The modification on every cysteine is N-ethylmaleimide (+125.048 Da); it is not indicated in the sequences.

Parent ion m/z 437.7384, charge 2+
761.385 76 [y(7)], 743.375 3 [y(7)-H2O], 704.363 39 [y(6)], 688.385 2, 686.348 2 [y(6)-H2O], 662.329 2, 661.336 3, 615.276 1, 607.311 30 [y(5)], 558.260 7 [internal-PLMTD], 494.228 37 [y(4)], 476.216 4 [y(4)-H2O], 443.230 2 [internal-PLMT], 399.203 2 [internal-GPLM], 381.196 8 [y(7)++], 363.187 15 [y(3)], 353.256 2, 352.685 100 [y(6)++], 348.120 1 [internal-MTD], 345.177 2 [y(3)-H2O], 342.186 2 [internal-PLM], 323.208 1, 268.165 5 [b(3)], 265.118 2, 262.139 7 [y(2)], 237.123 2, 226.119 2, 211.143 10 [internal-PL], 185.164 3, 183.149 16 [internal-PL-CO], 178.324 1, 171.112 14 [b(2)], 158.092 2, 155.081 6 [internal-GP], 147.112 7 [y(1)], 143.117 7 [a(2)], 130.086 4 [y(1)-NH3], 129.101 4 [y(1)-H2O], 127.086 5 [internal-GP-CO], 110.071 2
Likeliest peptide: LGPLMTDK
Match confidence: 99%
PTMs: none; Elemental formula: C38H67N9O12S; Matched intensity: 94%; Cleavages seen: 7 of 7; Observed mass: 873.462 Da

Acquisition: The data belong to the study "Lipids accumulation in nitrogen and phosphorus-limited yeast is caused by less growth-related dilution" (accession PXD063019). The study covers Yarrowia lipolytica and Rhodotorula toruloides. The sample: strain: IFO0880; material: cells; method: label-free data-dependent acquisition, Orbitrap Fusion Lumos. Proteolysis: trypsin. Fragmentation type: HCD.